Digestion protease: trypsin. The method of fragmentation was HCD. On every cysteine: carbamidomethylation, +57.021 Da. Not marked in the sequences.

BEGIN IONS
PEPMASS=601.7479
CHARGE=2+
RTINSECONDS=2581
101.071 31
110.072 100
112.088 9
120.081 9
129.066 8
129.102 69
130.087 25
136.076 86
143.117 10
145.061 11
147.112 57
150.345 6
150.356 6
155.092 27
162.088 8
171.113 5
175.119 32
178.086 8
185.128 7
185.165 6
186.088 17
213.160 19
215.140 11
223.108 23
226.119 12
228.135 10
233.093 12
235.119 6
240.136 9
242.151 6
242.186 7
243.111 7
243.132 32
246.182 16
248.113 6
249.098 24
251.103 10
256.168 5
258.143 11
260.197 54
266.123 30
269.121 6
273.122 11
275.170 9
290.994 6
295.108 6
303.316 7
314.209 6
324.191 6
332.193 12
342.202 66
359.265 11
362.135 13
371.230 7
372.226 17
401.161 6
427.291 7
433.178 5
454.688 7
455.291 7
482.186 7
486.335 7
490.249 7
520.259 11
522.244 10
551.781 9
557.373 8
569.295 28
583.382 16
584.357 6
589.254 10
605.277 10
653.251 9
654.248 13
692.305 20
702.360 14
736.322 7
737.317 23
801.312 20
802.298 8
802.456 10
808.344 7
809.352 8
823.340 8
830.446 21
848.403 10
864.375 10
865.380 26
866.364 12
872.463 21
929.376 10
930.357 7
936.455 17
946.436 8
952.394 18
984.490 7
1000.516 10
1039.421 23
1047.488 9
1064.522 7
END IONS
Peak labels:
* 147.112 = y1
* 246.182 = y2
* 490.249 = y4
* 605.277 = y5
* 692.305 = y6
* 823.340 = y7
* 952.394 = y8
* 1039.421 = y9
* 251.103 = b2
* 129.102 = y1-H2O
* 130.087 = y1-NH3
* 233.093 = b2-H2O
* 362.135 = b3-H2O
* 223.108 = a2
* 136.076 = immonium Y
Proposed sequence: YSEMSDEDVK
Reliability: 0.99
Elemental formula: C49H75N11O22S
Monoisotopic mass: 1201.4809 Da
Explained intensity: 26%
Bonds covered: 8 of 9
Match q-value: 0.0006
Specificity: one end was not made by the enzyme
Stretches of unproven order: E7-D8